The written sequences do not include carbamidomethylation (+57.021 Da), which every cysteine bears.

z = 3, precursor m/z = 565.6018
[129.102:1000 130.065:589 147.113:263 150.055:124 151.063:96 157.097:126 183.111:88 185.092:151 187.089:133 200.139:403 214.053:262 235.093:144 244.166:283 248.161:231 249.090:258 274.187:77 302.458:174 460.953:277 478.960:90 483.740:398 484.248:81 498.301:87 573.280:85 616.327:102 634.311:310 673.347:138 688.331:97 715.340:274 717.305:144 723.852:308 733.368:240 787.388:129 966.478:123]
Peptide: TM(ox)ATETEKNGPAAETK
ID confidence: high
Theoretical neutral mass: 1693.7829 Da
Share of listed intensity explained: 41%
Backbone bonds with an ion: 7 of 15
What each peak is: 129.102 [y1-H2O], 147.113 [y1], 185.092 [b2-CH4SO], 248.161 [y2], 249.090 [b2], 616.327 [y6], 673.347 [y7], 688.331 [y13++], 715.340 [y14-NH3++], 723.852 [y14++], 787.388 [y8]

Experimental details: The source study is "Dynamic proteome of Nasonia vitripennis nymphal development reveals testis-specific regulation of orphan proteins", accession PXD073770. Origin (species): Nasonia vitripennis. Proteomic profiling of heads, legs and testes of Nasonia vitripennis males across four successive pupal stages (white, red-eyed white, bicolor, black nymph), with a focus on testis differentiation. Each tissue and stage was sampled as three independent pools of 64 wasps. Digestion: trypsin. Acquisition was done on Q Exactive HF.